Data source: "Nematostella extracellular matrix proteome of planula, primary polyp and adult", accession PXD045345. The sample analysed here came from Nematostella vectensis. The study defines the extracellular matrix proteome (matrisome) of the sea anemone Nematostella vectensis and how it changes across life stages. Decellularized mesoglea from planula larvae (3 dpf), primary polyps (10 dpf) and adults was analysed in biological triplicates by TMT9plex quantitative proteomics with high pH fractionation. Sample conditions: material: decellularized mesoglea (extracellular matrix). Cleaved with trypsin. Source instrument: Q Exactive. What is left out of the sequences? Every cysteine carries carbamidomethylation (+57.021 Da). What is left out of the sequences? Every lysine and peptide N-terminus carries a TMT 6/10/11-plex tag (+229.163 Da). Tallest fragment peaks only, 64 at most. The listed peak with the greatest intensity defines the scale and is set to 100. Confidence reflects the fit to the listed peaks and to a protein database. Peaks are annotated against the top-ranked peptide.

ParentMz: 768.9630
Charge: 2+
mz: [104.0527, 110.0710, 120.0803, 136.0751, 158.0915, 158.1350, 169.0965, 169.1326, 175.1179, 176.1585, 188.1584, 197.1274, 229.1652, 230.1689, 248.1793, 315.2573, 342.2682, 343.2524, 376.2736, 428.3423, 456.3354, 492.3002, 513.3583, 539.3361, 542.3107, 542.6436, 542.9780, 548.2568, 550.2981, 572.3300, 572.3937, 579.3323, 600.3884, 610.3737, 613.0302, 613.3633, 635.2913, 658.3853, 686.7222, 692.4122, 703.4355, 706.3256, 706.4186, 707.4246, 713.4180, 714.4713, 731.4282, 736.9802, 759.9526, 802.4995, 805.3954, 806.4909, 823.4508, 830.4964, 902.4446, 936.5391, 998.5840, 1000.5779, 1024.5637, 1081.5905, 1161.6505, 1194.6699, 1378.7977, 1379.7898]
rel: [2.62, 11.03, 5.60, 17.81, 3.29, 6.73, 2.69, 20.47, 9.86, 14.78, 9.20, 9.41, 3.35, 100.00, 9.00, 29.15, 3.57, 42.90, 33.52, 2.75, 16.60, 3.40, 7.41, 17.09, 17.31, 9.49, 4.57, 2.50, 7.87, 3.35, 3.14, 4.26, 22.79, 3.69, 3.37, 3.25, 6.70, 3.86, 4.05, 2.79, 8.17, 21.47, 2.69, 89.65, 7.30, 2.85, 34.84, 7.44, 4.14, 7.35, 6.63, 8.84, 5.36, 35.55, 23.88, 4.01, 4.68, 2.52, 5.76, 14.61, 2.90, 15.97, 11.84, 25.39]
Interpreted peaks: 376.2736 -> y_1+ +K | 539.3361 -> y_2+ +Y | 610.3737 -> y_3+ +A | 707.4246 -> y_4+ +P | 806.4909 -> y_5+ +V | 1024.5637 -> y_7+ +SM | 1081.5905 -> y_8+ +G | 1194.6699 -> y_9+ +L | 343.2524 -> b_1+ +I | 456.3354 -> b_2+ +L | 513.3583 -> b_3+ +G | 600.3884 -> b_4+ +S | 731.4282 -> b_5+ +M | 830.4964 -> b_6+ +V | 998.5840 -> b_8+ +PA | 1161.6505 -> b_9+ +Y | 713.4180 -> b_5-H2O+ | 315.2573 -> a_1+ | 428.3423 -> a_2+ | 572.3937 -> a_4+ | 703.4355 -> a_5+ | 802.4995 -> a_6+ | 759.9526 -> precursor-H2O++ | 169.0965 -> int PA | 169.1326 -> int VP-CO | 197.1274 -> int VP | 104.0527 -> M immonium | 136.0751 -> Y immonium | 230.1689 -> tag ion
Call: ILGSMVPAYK
Chance of being right: 99%
Modifications: only the fixed ones
Error: -2.4 ppm
Intensity explained: 68%
Bonds covered: 9 of 9
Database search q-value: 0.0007
Precursor neutral mass: 1535.911 Da